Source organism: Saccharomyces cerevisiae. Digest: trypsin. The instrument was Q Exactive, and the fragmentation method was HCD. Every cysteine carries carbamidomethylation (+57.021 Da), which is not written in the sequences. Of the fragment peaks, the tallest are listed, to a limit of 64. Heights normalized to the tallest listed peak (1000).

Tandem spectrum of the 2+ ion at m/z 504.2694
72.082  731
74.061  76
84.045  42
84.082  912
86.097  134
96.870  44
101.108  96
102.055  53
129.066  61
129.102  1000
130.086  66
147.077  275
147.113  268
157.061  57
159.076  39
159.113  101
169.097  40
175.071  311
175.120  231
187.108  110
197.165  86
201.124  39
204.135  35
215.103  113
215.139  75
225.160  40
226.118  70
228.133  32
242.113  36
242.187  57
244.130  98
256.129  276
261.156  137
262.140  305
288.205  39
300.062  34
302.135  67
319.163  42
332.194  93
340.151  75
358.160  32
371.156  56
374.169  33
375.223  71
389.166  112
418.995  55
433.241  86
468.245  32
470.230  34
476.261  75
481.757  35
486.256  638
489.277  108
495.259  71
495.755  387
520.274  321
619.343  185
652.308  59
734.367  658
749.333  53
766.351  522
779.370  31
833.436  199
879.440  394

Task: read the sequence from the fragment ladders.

A neutral mass of 1006.524 Da follows from the precursor at m/z 504.2694 with charge 2+.

y fragments, read from the C-terminus, starting with one water and one proton (19.018):
y1 175.120: +156.102 = R
y2 288.205: +113.085 = L/I
y4 489.277: +201.072 = a gap consistent with N + S
y5 652.308: +163.031 = M(+31.99)
y6 766.351: +114.043 = N
y7 879.440: +113.089 = L/I
What remains between the final y ion and the whole peptide (MH+)? 128.09 = K

Together the steps give KLNM[Dioxidation]{201.072}LR, with each open stretch written as its mass. L is written for L/I.

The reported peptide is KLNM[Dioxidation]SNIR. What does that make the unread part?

Gap 201.072 -> SN (201.075)
Whole peptide: calculated 1006.523 Da, measured 1006.524.

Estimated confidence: fairly high, 90%
Labelled peaks:
175.12: y1
288.21: y2
489.28: y4
652.31: y5
766.35: y6
879.44: y7
242.19: b2
749.33: y6-NH3
225.16: b2-NH3
101.11: a1
495.26: parent-H2O^2
495.76: parent-NH3^2
84.08: immonium K-NH3
86.10: immonium L/I